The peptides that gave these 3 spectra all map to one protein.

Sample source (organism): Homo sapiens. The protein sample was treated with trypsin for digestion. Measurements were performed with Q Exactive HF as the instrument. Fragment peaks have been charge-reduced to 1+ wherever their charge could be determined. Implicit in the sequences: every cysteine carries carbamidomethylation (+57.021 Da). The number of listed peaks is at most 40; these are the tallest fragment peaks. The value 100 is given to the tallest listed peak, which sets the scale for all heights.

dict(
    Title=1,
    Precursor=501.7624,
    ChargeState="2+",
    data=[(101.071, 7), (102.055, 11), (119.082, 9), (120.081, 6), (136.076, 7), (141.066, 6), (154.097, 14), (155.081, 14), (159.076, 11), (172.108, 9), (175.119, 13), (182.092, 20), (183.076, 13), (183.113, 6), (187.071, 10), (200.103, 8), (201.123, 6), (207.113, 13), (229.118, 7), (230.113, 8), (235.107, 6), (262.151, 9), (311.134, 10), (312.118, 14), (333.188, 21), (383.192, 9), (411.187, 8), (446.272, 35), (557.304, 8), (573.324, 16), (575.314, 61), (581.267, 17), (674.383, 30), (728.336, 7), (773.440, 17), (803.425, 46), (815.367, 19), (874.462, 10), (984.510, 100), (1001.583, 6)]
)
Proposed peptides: {"QAEVELASR": "almost certain, 99%"}
Interpreted peaks: a1 = 101.071; imm(E) = 102.055; AS-H2O internal = 141.066; AS internal = 159.076; a2 = 172.108; y1 = 175.119; b2-H2O = 182.092; b2-NH3 = 183.076; b2 = 200.103; EV-CO internal = 201.123; EV internal = 229.118; y2 = 262.151; b3-H2O = 311.134; b3-NH3 = 312.118; y3 = 333.188; b4-NH3 = 411.187; y4 = 446.272; y5-H2O = 557.304; y5 = 575.314; y6 = 674.383; y7 = 803.425; y8 = 874.462

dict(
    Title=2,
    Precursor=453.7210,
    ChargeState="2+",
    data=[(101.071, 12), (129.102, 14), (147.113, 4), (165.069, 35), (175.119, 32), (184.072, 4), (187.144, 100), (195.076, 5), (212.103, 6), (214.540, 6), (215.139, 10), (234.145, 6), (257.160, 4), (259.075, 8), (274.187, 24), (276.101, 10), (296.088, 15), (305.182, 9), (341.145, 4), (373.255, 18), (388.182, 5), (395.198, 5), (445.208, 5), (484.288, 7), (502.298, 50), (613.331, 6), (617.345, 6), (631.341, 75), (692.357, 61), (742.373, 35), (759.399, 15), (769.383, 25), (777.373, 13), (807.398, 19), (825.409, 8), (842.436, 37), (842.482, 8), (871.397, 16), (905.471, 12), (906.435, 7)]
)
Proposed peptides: {"M[Oxidation]QEEVVR": "almost certain, 99%"}
Interpreted peaks: imm(Q) = 101.071; y1 = 175.119; b2-CH4SO = 212.103; y2-NH3 = 257.160; b2-NH3 = 259.075; y2 = 274.187; b2 = 276.101; b3-CH4SO = 341.145; y3 = 373.255; parent-NH3^2 = 445.208; y4-H2O = 484.288; y4 = 502.298; y5-H2O = 613.331; y5 = 631.341; y6-NH3 = 742.373; y6 = 759.399; parent = 906.435

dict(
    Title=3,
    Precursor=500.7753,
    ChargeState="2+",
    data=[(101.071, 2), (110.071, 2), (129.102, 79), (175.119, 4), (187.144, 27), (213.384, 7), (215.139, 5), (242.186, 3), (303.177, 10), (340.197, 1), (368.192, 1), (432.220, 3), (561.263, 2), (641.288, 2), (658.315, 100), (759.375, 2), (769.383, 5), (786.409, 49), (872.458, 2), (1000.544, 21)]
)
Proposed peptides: {"TLKPEEQR": "almost certain, 99%"}
Interpreted peaks: imm(Q) = 101.071; y1 = 175.119; a2 = 187.144; b2 = 215.139; LK internal = 242.186; y2 = 303.177; y3 = 432.220; y4 = 561.263; y5-NH3 = 641.288; y5 = 658.315; y6-NH3 = 769.383; y6 = 786.409; parent = 1000.544

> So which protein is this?
Plectin (PLEC, Q15149).